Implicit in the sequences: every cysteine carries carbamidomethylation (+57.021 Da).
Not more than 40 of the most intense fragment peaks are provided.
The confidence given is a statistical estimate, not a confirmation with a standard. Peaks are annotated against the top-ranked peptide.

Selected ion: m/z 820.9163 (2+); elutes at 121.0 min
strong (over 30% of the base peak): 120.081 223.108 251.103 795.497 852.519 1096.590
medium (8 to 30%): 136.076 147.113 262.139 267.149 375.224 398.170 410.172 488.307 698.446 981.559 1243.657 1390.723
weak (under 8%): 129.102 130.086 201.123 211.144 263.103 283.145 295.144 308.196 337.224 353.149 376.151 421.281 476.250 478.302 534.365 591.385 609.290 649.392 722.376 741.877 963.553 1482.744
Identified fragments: 120.08 (F immonium); 129.10 (y1-H2O); 130.09 (y1-NH3); 136.08 (Y immonium); 147.11 (y1); 211.14 (internal PI); 223.11 (a2); 251.10 (b2); 262.14 (y2); 263.10 (internal FD); 267.15 (internal FF-CO); 295.14 (internal FF); 308.20 (internal PPI); 375.22 (y3); 398.17 (b3); 410.17 (internal FFD); 421.28 (internal PPIL); 488.31 (y4); 534.37 (internal PPILL); 649.39 (internal PPILLD); 698.45 (y6); 795.50 (y7); 852.52 (y8); 963.55 (y9-H2O); 981.56 (y9); 1096.59 (y10); 1243.66 (y11); 1390.72 (y12)
Proposed peptide: SYFFDEGPPILLDK
Match probability: 99%
Also possible: none close
Modified residues: none
Formula: C79H113N15O23
Calculated mass: 1639.8134 Da
Precursor neutral mass: 1639.818 Da
Specificity: one end was not made by the enzyme

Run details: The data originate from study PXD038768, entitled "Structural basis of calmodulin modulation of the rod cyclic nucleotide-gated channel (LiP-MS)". The sample analysed here came from Bos taurus. Sample details: material: rod outer segment membranes. Proteins were proteolysed with trypsin. Acquisition: HCD on Orbitrap Exploris 480.